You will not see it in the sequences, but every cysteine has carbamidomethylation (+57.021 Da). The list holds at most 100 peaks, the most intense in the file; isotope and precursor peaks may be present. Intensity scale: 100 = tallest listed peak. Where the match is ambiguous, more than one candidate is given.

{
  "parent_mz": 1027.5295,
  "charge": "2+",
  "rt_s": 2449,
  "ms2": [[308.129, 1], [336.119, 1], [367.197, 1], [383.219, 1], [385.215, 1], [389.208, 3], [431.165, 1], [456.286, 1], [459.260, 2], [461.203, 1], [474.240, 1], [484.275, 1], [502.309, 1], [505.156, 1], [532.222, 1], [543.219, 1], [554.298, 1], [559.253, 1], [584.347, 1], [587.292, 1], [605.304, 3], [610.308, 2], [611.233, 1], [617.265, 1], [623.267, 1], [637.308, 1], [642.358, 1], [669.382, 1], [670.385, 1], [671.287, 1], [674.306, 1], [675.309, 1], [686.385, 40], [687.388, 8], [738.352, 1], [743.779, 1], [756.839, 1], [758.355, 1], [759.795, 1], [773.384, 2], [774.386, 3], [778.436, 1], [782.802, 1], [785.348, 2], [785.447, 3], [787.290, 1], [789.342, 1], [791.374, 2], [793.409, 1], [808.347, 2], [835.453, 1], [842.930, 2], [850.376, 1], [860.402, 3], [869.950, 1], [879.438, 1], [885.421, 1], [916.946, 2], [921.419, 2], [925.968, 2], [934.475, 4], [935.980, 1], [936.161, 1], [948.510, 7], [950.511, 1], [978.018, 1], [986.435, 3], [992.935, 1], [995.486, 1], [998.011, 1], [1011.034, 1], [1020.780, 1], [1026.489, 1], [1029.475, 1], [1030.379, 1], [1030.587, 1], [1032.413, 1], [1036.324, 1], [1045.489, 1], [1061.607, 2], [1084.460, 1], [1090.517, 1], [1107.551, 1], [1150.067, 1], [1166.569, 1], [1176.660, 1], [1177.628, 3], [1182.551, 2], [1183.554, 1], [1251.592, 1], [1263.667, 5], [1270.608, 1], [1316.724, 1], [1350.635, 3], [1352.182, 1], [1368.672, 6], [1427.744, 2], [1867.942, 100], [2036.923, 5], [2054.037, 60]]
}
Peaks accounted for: y4 = 389.21; y7 = 686.39; y8 = 785.45; y9 = 948.51; y10 = 1061.61; y12 = 1263.67; y18 = 1867.94; y18++ = 934.48; b5 = 484.28; b13 = 1368.67; y18-NH3++ = 925.97; b7-H2O = 610.31; b8-H2O = 773.38; b9-H2O = 860.40; b12-H2O = 1251.59; b13-H2O = 1350.64; parent = 2054.04; y7 isotope = 687.39
Putative IDs:
  SVPVTSGYSDIYVPSINAGK [probable, 90%]
Mods: none; Formula: C92H144N22O31; Error: +3.7 ppm; Share of listed intensity explained: 71%; Bond coverage: 8 of 19; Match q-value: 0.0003; From protein: TonB-linked outer membrane protein, SusC/RagA family (SAMN05444388_1266, A0A1M5W982); Observed mass: 2053.044 Da; Order not shown by the fragments: S1-V2, P3-T5, S6-Y8, S9-D10, P14-I16, N17-K20

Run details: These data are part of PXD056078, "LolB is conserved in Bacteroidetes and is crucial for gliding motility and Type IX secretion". The sample under study is from Flavobacterium johnsoniae. Protease for the digest: trypsin. Instrument | timsTOF Pro.